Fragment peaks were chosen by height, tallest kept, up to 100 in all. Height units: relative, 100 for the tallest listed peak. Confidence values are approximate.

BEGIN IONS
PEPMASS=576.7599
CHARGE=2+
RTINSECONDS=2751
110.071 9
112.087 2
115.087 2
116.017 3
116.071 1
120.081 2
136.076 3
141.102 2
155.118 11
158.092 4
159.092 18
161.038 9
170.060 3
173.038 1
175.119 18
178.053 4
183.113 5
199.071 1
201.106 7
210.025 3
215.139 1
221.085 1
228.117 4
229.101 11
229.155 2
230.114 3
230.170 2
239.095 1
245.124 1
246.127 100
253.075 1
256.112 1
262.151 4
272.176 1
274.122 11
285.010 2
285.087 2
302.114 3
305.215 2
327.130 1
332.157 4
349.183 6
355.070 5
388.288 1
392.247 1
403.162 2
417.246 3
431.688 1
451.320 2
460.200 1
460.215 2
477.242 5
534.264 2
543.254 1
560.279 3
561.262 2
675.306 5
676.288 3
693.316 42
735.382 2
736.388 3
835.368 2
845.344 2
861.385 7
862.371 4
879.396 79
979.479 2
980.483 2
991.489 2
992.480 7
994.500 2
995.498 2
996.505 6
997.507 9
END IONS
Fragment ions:
112.087  immonium R-NH3
158.092  y1-NH3+
159.092  immonium W
175.119  y1+
230.114  int TQ
245.124  y2-NH3+
246.127  a2+
256.112  b2-H2O+
262.151  y2+
274.122  b2+
302.114  int WD
332.157  y3-NH3+
349.183  y3+
403.162  int WDT
431.688  y7-NH3++
460.200  b3+
460.215  y4-NH3+
477.242  y4+
560.279  y5-H2O+
561.262  y5-NH3+
675.306  y6-H2O+
693.316  y6+
861.385  y7-H2O+
862.371  y7-NH3+
879.396  y7+
992.480  y8+
Candidate: C(+57.02)LWDTQSSR
Reliability: 99%
PTMs: carbamidomethylation on C1
Molecular formula: C47H73N15O17S
Calculated monoisotopic mass: 1151.5030 Da
Precursor mass error: +2.0 ppm
Intensity explained: 69%
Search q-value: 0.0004
Protein's organism: Mus musculus
Observed mass: 1151.505 Da

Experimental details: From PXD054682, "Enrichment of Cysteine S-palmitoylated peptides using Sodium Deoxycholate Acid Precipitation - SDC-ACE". The study's record names Acyrthosiphon pisum and Mus musculus. Carbonate membrane enrichment, NEM blocking of free cysteines, Lys-C/trypsin digestion, TMTpro labelling, SDC acid precipitation, DTT de-palmitoylation and iodoacetamide alkylation, high-pH RP fractionation into 20 fractions; nanoLC C18, Orbitrap Exploris 480, HCD. The sample: material: tissue membrane protein fraction (pooled TMT mix of six tissues); tmt channels: kidney, heart, brain, liver, brown adipose tissue, white adipose tissue (2 replicates each), tissue mixture; extract: SDC-ACE enriched de-palmitoylated peptides; method: TMTpro labelling, high pH RP fractionation, Orbitrap Exploris 480, HCD; fraction: high pH fraction 05. For digestion, trypsin was used. The data were collected using HCD fragmentation.